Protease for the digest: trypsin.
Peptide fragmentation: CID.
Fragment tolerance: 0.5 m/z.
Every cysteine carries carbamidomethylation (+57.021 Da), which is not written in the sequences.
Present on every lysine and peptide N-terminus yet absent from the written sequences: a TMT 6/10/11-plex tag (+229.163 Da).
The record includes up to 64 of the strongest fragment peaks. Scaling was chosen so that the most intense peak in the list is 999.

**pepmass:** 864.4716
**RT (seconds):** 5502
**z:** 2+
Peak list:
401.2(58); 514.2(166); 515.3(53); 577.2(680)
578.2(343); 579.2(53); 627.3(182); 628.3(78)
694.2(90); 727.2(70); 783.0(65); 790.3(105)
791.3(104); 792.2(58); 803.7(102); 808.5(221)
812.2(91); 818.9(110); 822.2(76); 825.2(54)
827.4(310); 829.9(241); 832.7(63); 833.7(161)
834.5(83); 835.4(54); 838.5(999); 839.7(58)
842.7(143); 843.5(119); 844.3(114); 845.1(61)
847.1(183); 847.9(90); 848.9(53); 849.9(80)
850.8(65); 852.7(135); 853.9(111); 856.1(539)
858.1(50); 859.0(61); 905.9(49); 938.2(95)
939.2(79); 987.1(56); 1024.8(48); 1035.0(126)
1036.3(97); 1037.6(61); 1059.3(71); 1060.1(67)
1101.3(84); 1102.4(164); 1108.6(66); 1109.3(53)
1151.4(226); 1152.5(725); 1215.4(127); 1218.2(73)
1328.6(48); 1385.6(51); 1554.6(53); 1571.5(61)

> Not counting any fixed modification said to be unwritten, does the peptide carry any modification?
No, none to report.

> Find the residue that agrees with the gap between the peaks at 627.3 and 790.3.
Taking the difference yields 163.0, in agreement with tyrosine (Y), residue mass 163.1.

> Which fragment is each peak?
b3 514.2
b3 isotope 515.3
y5 577.2
y5 isotope 578.2
b4 627.3
b4 isotope 628.3
b5 790.3
y7 791.3
y7 isotope 792.2
y8 938.2
y9 1101.3
b8 1151.4

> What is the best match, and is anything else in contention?
NGLIYFVDGTMIR, probability 0.99

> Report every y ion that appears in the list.
y5, y7, y8 and y9.

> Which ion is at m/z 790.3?
Peak m/z 790.3 -> b5: the first 5 residues (NGLIY), charge 1+.

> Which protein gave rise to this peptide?
Teneurin-3 (Tenm3, Q9WTS6), residues 1310 to 1322.